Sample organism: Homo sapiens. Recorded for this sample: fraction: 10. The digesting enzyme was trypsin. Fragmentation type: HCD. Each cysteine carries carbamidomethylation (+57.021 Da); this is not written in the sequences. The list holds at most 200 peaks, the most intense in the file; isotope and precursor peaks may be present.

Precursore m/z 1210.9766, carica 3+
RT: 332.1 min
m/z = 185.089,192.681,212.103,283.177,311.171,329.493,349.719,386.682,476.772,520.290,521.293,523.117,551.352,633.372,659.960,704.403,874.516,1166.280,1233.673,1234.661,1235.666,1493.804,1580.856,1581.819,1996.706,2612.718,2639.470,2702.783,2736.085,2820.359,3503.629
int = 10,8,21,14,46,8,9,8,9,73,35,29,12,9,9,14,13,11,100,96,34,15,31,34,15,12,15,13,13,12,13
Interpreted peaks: y4 at 520.290, y5 +I at 633.372, y6 +A at 704.403, y8 +AV at 874.516, y11 +PDF at 1233.673, y13 +FI at 1493.804, y14 +S at 1580.856, b14 at 1234.661, y4 13C at 521.293, b14 13C at 1235.666
Assignment: [Acetyl]-GGAVPIGIGIGNADITEMQTISFIPDFAVAIPTFR - 60%
Observed mass: 3629.908 Da